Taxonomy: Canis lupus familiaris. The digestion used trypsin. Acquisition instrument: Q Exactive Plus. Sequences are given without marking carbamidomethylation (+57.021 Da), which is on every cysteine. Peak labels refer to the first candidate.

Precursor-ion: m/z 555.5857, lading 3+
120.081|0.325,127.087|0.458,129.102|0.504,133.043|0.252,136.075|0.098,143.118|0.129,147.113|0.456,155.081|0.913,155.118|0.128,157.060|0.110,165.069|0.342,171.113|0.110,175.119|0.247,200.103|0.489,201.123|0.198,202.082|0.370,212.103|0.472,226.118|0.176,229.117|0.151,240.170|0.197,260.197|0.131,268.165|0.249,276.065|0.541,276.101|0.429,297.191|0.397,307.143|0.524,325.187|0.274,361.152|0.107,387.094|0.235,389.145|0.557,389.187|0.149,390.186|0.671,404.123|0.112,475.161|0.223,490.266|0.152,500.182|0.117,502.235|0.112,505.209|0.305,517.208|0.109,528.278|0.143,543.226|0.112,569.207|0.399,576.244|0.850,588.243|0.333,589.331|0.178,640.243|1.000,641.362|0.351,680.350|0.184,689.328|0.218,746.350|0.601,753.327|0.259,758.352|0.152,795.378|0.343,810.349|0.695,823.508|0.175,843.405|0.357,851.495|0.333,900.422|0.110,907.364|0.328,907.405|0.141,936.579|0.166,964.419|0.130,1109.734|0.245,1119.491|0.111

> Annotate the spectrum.
y5 640.243, y5-CH4SO 576.244, y7 810.349, y7-CH4SO 746.350, y2 307.143, y1-H2O 129.102, b2 200.103, internal-GPG 212.103, y1 147.113, y4-H2O++ 276.101, y4 569.207, y8-CH4SO 843.405, b5 588.243, y4-CH4SO 505.209, internal-LGPG 325.187, y6 753.327, C(cam) immonium 133.043, internal-LGP 268.165, b4 475.161, y6-CH4SO 689.328, b7 758.352, y8 907.405, y9 964.419, internal-QCD 404.123, internal-CDLL 502.235, y9-CH4SO 900.422, internal-QCDL 517.208

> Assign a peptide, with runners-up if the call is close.
AQCDLLGPGIADM[Oxidation]CK [very strong]